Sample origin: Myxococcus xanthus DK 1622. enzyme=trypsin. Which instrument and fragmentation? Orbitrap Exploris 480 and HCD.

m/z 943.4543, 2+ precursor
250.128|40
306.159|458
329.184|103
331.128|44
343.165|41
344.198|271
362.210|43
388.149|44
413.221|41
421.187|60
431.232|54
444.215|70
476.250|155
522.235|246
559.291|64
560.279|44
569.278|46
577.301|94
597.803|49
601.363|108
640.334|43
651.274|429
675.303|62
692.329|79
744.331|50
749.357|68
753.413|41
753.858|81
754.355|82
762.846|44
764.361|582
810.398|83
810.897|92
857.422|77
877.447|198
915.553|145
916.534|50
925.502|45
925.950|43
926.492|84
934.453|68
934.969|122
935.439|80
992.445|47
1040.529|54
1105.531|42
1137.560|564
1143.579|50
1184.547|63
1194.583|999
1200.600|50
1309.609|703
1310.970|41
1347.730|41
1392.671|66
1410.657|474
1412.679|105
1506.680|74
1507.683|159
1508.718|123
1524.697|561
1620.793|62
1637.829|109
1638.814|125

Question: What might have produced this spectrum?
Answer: FTINTDGPYLLETDMR
Reliability: firm
Not ruled out: n/a

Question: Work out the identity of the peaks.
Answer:
y2: 306.159
internal TIN: 329.184
b3-H2O: 344.198
b3: 362.210
internal NTDG: 388.149
y3: 421.187
internal GPYL: 431.232
b4: 476.250
y4: 522.235
b5-H2O: 559.291
b5-NH3: 560.279
y9^2: 569.278
b5: 577.301
y10^2: 597.803
y5: 651.274
b6-NH3: 675.303
b6: 692.329
b7: 749.357
y13-H2O^2: 753.858
y13-H2O^2+i: 754.355
y13^2: 762.846
y6: 764.361
y14-H2O^2: 810.398
y14-H2O^2+i: 810.897
y7: 877.447
prec-H2O^2: 934.453
b9-NH3: 992.445
b10-NH3: 1105.531
y9: 1137.560
y10: 1194.583
y11: 1309.609
y12: 1410.657
y13-H2O: 1506.680
y13-NH3: 1507.683
y13: 1524.697

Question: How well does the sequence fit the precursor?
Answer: +0.7 ppm, based on a calculated m/z of 943.4537.

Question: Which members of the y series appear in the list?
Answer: y2, y3, y4, y5, y6, y7, y9, y10, y11, y12 and y13.